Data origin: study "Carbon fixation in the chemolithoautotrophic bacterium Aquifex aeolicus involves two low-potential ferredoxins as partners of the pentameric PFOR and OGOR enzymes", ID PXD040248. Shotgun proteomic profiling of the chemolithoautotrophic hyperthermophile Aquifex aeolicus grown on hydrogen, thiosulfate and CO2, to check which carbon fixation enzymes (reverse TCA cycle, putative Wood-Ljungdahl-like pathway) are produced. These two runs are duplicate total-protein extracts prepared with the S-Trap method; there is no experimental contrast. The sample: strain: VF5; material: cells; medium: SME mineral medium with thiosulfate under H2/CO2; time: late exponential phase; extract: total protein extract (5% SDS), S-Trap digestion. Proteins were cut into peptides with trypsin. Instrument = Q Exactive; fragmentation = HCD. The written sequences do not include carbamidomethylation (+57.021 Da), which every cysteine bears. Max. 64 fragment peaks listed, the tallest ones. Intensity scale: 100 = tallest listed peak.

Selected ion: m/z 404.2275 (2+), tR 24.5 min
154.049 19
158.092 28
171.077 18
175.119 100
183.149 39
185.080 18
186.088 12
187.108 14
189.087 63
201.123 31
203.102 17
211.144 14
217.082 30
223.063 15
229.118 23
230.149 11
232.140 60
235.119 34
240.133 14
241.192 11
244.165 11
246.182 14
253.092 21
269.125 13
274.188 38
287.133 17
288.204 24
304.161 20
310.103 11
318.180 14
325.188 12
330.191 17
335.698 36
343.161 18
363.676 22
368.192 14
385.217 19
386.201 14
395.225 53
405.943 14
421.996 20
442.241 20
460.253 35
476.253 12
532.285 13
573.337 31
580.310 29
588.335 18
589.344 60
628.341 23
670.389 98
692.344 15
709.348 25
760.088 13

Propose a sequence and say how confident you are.
HPILDGR
Est. probability: 0.98

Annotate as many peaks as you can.
* 175.12 = y1
* 670.39 = y6
* 232.14 = y2
* 395.23 = p-H2O 2+
* 335.70 = y6 2+
* 460.25 = y4
* 235.12 = b2
* 573.34 = y5
* 158.09 = y1-NH3
* 442.24 = y4-H2O
* 330.19 = b3-H2O

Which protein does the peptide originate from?
HDOD domain-containing protein (aq_2044, O67832), residues 7 to 13.

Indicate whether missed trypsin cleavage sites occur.
No site was missed.

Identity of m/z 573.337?
What appears at m/z 573.337 is y5, namely the last 5 residues (ILDGR), charge 1+.